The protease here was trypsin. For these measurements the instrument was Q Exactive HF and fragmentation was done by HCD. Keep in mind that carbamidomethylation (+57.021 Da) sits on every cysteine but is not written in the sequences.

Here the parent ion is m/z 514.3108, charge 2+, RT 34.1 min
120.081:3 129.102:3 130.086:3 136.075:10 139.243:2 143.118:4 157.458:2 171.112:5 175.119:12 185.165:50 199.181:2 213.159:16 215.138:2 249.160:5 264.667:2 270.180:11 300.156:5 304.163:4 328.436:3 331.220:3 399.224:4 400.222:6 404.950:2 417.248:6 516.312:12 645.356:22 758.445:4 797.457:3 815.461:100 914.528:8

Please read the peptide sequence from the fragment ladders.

The neutral mass calculated from the precursor m/z 514.3108 and charge 2+ is 1026.607 Da.

y series, reading in from the C-terminus, initial value water plus a proton (19.018):
y1 175.119: +156.101 = R
y2 304.163: +129.044 = E
y3 417.248: +113.085 = L/I
y4 516.312: +99.064 = V
y5 645.356: +129.044 = E
y6 758.445: +113.089 = L/I
y7 815.461: +57.016 = G
y8 914.528: +99.067 = V
Last y -> MH+ (whole peptide): 113.09 = L/I

b ions in order from the N-terminus, measured from a proton (1.007):
b2 213.159: +212.152 = a gap consistent with L/I + V
b3 270.180: +57.021 = G

LVGIEVIER matches; calculated mass 1026.607 Da. The mass differences alone cannot distinguish L from I.

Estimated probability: 99%
Assignments:
- y7, 815.461
- a2, 185.165
- y5, 645.356
- b2, 213.159
- y1, 175.119
- y4, 516.312
- b3, 270.180
- y8, 914.528
- y3, 417.248
- y3-NH3, 400.222
- internal GI, 171.112
- internal GIE, 300.156
- y7-H2O^2, 399.224
- internal GI-CO, 143.118
- y6, 758.445
- y2, 304.163
- y7-H2O, 797.457